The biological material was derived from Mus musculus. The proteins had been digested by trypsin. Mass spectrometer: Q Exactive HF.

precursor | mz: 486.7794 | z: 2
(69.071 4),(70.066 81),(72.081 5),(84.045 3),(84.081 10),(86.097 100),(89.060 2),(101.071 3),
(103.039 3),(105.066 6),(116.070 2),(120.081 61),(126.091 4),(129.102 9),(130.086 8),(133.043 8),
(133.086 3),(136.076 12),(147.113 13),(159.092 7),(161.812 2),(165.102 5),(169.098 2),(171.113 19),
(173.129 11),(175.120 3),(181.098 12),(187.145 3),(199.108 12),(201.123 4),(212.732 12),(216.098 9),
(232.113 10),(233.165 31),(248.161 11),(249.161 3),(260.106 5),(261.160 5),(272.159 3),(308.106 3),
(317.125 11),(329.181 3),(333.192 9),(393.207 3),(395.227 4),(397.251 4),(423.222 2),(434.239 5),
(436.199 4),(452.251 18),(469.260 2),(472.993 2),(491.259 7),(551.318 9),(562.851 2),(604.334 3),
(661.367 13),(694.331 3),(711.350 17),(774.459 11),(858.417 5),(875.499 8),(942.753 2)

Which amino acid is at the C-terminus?
Residue: lysine (K).

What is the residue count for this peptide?
9 residues long.

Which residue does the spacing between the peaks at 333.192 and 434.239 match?
Taking the difference yields 101.047, in agreement with threonine (T), residue mass 101.048.

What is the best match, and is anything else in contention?
1) PTLGLGTWK: secure

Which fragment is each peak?
147.113 is y1, 333.192 is y2, 434.239 is y3, 491.259 is y4, 661.367 is y6, 774.459 is y7, 875.499 is y8, 199.108 is b2, 129.102 is y1-H2O, 130.086 is y1-NH3, 181.098 is b2-H2O, 171.113 is a2, 272.159 is internal TLG, 329.181 is internal GLGT, 70.066 is imm P, 84.081 is imm K-NH3, 86.097 is imm L/I, 159.092 is imm W